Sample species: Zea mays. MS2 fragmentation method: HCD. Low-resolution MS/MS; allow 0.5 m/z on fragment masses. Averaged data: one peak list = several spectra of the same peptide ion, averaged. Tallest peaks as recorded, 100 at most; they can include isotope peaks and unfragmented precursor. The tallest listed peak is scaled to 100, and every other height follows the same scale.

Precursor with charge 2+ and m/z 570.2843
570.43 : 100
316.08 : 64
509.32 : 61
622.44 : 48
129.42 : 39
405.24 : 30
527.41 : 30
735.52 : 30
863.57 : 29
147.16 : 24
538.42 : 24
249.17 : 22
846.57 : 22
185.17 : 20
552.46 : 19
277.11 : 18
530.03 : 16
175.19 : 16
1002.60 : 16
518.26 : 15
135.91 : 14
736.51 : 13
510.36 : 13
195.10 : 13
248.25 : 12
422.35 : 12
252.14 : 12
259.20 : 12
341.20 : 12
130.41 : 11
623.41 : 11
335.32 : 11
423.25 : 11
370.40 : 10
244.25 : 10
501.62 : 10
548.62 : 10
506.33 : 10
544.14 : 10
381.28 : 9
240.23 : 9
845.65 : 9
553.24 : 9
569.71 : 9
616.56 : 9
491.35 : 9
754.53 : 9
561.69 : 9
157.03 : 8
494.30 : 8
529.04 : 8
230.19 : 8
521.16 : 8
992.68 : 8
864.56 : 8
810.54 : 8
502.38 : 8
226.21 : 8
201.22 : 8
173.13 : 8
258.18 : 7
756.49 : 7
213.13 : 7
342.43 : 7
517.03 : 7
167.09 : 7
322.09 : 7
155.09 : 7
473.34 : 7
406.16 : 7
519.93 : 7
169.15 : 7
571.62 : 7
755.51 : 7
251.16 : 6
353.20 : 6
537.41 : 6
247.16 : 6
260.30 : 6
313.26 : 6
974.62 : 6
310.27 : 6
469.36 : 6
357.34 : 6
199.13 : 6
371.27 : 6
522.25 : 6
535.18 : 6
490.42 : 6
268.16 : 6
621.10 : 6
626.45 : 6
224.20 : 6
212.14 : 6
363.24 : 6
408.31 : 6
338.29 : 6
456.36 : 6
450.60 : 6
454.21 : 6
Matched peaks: y1 +K 147.16, y2 +T 248.25, y3 +S 335.32, y4 +S 422.35, y5 +S 509.32, y6 +I 622.44, y7 +L 735.52, y8 +Q 863.57, y9 +E 992.68, b2 +M[Oxidation]E 277.11, b3 +Q 405.24, b4 +L 518.26, y2-H2O 230.19, y5-H2O 491.35, y8-NH3 846.57, y9-H2O 974.62, b2-H2O 259.20, a2 249.17, b3 M+1 406.16, y5 M+1 510.36, y6 M+1 623.41, y7 M+1 736.51
Best match: M[Oxidation]EQLISSSTK
ID confidence: 99%
Modifications: oxidation on M1; Calculated monoisotopic mass: 1138.5540 Da; Explained intensity: 33%; Cleavages seen: 9 of 9; Order taken from the database: none